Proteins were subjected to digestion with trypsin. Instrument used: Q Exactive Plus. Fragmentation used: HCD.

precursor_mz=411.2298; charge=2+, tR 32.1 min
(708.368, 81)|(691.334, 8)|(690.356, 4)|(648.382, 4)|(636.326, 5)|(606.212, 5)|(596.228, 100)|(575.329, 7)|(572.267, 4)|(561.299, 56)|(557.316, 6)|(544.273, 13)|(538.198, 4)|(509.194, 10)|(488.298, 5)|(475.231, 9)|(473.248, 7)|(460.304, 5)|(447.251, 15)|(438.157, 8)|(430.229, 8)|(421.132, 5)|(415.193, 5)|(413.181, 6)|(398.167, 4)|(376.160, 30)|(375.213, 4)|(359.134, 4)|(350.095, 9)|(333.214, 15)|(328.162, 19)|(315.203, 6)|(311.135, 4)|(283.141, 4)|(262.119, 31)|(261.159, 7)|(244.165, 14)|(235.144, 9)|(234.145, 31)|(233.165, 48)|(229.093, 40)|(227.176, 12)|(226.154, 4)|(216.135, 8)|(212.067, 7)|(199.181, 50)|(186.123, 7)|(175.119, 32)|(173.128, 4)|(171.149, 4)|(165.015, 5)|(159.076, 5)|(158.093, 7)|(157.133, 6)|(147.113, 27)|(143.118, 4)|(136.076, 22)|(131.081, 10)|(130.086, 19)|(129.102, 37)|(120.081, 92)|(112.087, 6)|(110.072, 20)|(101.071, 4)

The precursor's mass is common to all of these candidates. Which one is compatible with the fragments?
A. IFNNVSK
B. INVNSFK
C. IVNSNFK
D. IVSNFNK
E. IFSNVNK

Answer: A
Matched b and y ions by option: 6 for A, 2 for B, 2 for C, 4 for D and 4 for E.

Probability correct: 0.99
Peak assignments: 147.113 is y1; 234.145 is y2; 333.214 is y3; 561.299 is y5; 708.368 is y6; 261.159 is b2; 129.102 is y1-H2O; 130.086 is y1-NH3; 216.135 is y2-H2O; 315.203 is y3-H2O; 430.229 is y4-NH3; 544.273 is y5-NH3; 690.356 is y6-H2O; 691.334 is y6-NH3; 233.165 is a2; 229.093 is int. NN; 262.119 is int. FN; 328.162 is int. NNV; 376.160 is int. FNN; 415.193 is int. NNVS; 475.231 is int. FNNV; 120.081 is immonium F